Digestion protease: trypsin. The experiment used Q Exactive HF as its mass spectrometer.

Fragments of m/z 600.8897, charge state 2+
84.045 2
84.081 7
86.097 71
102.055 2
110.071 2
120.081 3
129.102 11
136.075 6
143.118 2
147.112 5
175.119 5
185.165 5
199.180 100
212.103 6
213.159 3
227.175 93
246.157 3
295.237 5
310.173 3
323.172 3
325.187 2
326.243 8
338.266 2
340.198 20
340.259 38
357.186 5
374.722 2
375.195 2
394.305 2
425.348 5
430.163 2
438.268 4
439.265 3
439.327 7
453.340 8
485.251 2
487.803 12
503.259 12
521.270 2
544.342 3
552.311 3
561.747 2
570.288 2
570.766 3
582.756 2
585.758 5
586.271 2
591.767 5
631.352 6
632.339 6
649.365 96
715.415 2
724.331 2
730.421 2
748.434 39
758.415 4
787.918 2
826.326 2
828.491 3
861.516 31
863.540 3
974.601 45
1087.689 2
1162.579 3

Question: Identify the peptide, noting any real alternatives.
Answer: LILLVPNKYK
Confidence: confident
Could also be: n/a

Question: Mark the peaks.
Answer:
84.08 Imm-K-NH3
86.10 Imm-L/I
129.10 y1-H2O
136.08 Imm-Y
147.11 y1
185.17 int. LV-CO
199.18 a2
212.10 int. PN
213.16 int. LV
227.18 b2
310.17 y2
325.19 y5^2
326.24 int. LLV
340.20 int. PNK
340.26 b3
374.72 y6^2
425.35 a4
438.27 y3
439.27 int. VPNK
439.33 int. ILLV
453.34 b4
487.80 y8^2
503.26 int. PNKY
544.34 y9^2
552.31 y4
632.34 y5-NH3
649.37 y5
748.43 y6
861.52 y7
974.60 y8
1087.69 y9

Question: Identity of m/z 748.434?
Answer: The annotation at m/z 748.434 is y6, which stands for the last 6 residues (VPNKYK), charge 1+.

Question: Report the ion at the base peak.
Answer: The identity of the m/z 199.180 peak is a2: the first 2 residues (LI), charge 1+, minus CO.

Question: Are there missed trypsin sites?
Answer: 1; cleavage was missed after K8.

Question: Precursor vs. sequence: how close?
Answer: Calculated m/z: 600.8894; error: +0.6 ppm.